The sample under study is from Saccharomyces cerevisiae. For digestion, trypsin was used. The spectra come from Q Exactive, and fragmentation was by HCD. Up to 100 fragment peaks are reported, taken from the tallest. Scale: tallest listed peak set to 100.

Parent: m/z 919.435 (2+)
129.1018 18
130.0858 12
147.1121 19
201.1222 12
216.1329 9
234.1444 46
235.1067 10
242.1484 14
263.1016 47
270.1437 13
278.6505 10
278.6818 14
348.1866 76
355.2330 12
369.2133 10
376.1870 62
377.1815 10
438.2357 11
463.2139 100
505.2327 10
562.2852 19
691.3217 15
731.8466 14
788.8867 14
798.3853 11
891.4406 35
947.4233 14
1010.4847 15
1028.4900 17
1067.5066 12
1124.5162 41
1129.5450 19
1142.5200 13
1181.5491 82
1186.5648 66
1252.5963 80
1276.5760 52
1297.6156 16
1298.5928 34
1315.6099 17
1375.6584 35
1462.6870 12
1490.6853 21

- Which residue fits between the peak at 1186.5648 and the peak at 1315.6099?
  It works out to 129.0451, which fits glutamate (E) (residue mass 129.0426).

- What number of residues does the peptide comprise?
  Number of residues: 16.

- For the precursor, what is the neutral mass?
  1836.855 Da, the result of (m/z minus 1.00728) times 2.

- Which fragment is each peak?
  147.11 is y1, 234.14 is y2, 348.19 is y3, 463.21 is y4, 562.29 is y5, 691.32 is y6, 891.44 is y8, 1028.49 is y9, 1129.55 is y10, 1186.56 is y11, 1315.61 is y12, 1462.69 is y13, 731.85 is y13(2+), 263.10 is b2, 376.19 is b3, 947.42 is b8, 1276.58 is b11, 1375.66 is b12, 1490.69 is b13, 129.10 is y1-H2O, 130.09 is y1-NH3, 216.13 is y2-H2O, 1010.48 is y9-H2O, 1297.62 is y12-H2O, 1298.59 is y12-NH3, 235.11 is a2, 201.12 is int(SL)

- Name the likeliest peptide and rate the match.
  FDLFEGTHSLEVN(deam)NSK
Chance of being right: 85%
Next best: FDLFEGTHSLEVNN(deam)SK 10%

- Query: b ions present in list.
  b2, b3, b8, b11, b12 and b13.

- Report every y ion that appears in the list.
  y1, y2, y3, y4, y5, y6, y8, y9, y10, y11, y12 and y13.